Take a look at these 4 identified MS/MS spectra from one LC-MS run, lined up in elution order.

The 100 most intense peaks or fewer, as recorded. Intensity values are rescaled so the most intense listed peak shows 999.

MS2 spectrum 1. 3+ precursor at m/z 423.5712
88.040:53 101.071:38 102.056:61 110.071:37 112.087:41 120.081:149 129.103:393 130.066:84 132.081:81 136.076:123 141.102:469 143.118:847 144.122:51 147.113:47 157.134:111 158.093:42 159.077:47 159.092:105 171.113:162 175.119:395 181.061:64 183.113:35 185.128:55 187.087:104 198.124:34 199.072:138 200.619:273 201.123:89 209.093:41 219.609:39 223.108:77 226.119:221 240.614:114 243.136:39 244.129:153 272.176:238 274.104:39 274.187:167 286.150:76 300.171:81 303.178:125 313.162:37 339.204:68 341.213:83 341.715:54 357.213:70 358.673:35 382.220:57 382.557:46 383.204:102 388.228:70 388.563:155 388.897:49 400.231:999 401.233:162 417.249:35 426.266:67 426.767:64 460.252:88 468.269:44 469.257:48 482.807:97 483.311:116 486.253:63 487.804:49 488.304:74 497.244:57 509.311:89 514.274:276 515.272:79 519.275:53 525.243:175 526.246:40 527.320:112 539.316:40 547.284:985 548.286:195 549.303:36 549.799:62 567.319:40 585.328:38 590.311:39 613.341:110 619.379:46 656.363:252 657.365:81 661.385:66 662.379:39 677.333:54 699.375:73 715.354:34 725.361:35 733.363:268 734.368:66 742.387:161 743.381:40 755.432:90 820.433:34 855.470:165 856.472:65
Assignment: GLDKLEVNPQR - very strong, 99%
Calculated mass: 1267.6884 Da
Peak assignments:
m/z 88.04: imm D
m/z 101.07: imm Q
m/z 102.06: imm E
m/z 112.09: imm R-NH3
m/z 143.12: a2
m/z 144.12: a2 iso1
m/z 158.09: y1-NH3
m/z 171.11: b2
m/z 175.12: y1
m/z 200.62: y3^2+
m/z 201.12: y3^2+ iso1
m/z 286.15: y2-NH3
m/z 303.18: y2
m/z 357.21: internal-LDK
m/z 382.22: y3-H2O
m/z 383.20: y3-NH3
m/z 400.23: y3
m/z 401.23: y3 iso1
m/z 486.25: internal-DKLE
m/z 497.24: y4-NH3
m/z 509.31: b5-H2O
m/z 514.27: y4
m/z 527.32: b5
m/z 549.80: y9^2+
m/z 613.34: y5
m/z 656.36: b6
m/z 657.37: b6 iso1
m/z 725.36: y6-NH3
m/z 742.39: y6
m/z 755.43: b7
m/z 855.47: y7
m/z 856.47: y7 iso1

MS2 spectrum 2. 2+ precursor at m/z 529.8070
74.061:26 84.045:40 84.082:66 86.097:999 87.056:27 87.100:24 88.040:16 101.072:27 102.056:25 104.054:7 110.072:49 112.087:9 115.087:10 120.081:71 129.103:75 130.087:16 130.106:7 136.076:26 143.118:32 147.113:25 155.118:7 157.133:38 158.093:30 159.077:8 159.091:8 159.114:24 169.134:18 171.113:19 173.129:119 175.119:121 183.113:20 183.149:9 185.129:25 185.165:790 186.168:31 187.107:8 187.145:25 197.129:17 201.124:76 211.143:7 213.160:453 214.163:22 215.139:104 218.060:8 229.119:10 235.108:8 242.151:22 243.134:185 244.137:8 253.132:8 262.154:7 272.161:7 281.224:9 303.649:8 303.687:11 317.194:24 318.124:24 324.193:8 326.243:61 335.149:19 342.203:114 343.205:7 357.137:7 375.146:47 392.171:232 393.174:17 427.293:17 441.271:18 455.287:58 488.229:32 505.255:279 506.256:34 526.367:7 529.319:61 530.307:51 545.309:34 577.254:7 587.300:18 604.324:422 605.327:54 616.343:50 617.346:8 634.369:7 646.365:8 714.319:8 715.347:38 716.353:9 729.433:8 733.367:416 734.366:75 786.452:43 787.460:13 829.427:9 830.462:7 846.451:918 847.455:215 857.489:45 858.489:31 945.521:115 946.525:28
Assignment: IVLEVLGC[Carbamidomethyl]R - very strong, 99%
Calculated mass: 1057.5954 Da
Peak assignments:
m/z 84.05: imm E-H2O
m/z 86.10: imm L/I
m/z 87.10: imm L/I iso1
m/z 102.06: imm E
m/z 112.09: imm R-NH3
m/z 143.12: internal-LG-CO
m/z 158.09: y1-NH3
m/z 171.11: internal-LG
m/z 175.12: y1
m/z 185.17: a2
m/z 186.17: a2 iso1
m/z 201.12: internal-EV-CO
m/z 213.16: b2
m/z 214.16: b2 iso1
m/z 215.14: internal-LE-CO
m/z 218.06: internal-GC[Carbamidomethyl]
m/z 229.12: internal-EV
m/z 243.13: internal-LE
m/z 244.14: internal-LE iso1
m/z 253.13: y4^2+
m/z 318.12: y2-NH3
m/z 324.19: internal-VLE-H2O
m/z 326.24: b3
m/z 335.15: y2
m/z 342.20: internal-VLE
m/z 343.21: internal-VLE iso1
m/z 375.15: y3-NH3
m/z 392.17: y3
m/z 393.17: y3 iso1
m/z 427.29: a4
m/z 441.27: internal-VLEV
m/z 455.29: b4
m/z 488.23: y4-NH3
m/z 505.26: y4
m/z 506.26: y4 iso1
m/z 587.30: y5-NH3
m/z 604.32: y5
m/z 605.33: y5 iso1
m/z 733.37: y6
m/z 734.37: y6 iso1
m/z 829.43: y7-NH3
m/z 846.45: y7
m/z 847.46: y7 iso1
m/z 945.52: y8
m/z 946.53: y8 iso1

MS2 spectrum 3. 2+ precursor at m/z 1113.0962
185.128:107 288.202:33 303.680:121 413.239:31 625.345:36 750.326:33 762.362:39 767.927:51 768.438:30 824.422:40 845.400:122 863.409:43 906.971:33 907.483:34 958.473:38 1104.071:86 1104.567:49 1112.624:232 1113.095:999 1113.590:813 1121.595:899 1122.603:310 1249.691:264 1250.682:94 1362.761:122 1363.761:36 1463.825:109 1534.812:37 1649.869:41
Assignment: ALIDYDATLKPSLSSAGFVTR - strong, 90%
Calculated mass: 2224.1739 Da; Protein match: Small ribosomal subunit protein uS9 (rpsI, A0A0J5WJ52)
Peak assignments:
m/z 185.13: b2
m/z 413.24: b4
m/z 625.35: y12^2+
m/z 762.36: b7
m/z 767.93: y15^2+
m/z 824.42: y8
m/z 845.40: b8-H2O
m/z 863.41: b8
m/z 906.97: y17^2+
m/z 958.47: b9-H2O
m/z 1104.07: precursor-H2O^2+
m/z 1104.57: precursor-H2O^2+ iso1
m/z 1113.10: precursor^2+
m/z 1113.59: precursor^2+ iso1
m/z 1121.60: y11
m/z 1122.60: y11 iso1
m/z 1249.69: y12
m/z 1362.76: y13
m/z 1363.76: y13 iso1
m/z 1463.83: y14
m/z 1649.87: y16

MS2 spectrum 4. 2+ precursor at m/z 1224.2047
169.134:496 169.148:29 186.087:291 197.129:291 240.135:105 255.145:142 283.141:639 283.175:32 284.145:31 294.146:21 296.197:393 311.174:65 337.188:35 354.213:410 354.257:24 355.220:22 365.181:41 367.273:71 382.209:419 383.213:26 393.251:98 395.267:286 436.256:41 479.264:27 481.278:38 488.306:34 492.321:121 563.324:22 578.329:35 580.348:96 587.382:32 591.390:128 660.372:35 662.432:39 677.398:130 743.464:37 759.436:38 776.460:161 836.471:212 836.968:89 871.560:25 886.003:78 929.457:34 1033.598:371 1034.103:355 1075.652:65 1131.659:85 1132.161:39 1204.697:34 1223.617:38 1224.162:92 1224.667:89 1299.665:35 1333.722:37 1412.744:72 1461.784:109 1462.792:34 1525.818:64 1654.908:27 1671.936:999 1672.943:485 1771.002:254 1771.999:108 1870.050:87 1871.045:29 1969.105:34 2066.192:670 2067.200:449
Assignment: ANPVPVVVPIGAEEGFKGVVDLIK - very strong, 99%
Calculated mass: 2446.3835 Da; Protein match: Elongation factor G (fusA, A0A0J5VT33)
Peak assignments:
m/z 169.13: internal-PV-CO
m/z 186.09: b2
m/z 197.13: internal-PV
m/z 255.15: a3
m/z 283.14: b3
m/z 284.15: b3 iso1
m/z 296.20: internal-VPV
m/z 311.17: internal-NPV
m/z 354.21: a4
m/z 355.22: a4 iso1
m/z 365.18: b4-NH3
m/z 382.21: b4
m/z 383.21: b4 iso1
m/z 393.25: internal-PVPV
m/z 395.27: internal-VPVV
m/z 479.26: b5
m/z 488.31: y4
m/z 492.32: internal-PVPVV
m/z 578.33: b6
m/z 587.38: y5
m/z 591.39: internal-PVPVVV
m/z 660.37: b7-NH3
m/z 677.40: b7
m/z 743.46: y7
m/z 759.44: b8-NH3
m/z 776.46: b8
m/z 836.47: y16^2+
m/z 836.97: y16^2+ iso1
m/z 871.56: y8
m/z 886.00: y17^2+
m/z 1033.60: y20^2+
m/z 1034.10: y20^2+ iso1
m/z 1075.65: y10
m/z 1131.66: y22^2+
m/z 1132.16: y22^2+ iso1
m/z 1204.70: y11
m/z 1412.74: b15-NH3
m/z 1461.78: y14
m/z 1462.79: y14 iso1
m/z 1654.91: y16-NH3
m/z 1671.94: y16
m/z 1672.94: y16 iso1
m/z 1771.00: y17
m/z 1772.00: y17 iso1
m/z 1870.05: y18
m/z 1871.05: y18 iso1
m/z 2066.19: y20
m/z 2067.20: y20 iso1

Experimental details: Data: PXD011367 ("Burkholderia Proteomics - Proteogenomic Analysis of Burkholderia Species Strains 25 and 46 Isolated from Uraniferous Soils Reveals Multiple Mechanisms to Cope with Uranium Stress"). The sample analysed here came from Burkholderia sp. H5.7(2011). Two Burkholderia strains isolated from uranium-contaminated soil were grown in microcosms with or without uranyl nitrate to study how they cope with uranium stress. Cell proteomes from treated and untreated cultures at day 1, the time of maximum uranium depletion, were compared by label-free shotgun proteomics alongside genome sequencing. Sample conditions: strain: SRS-46; genome: SAMN08567954; material: cells; treatment: untreated (no uranium); dose: 0 µM uranium; time: 1 day; medium: 4 M medium with 0.04% yeast extract. Proteins were digested with trypsin. Instrument | Q Exactive.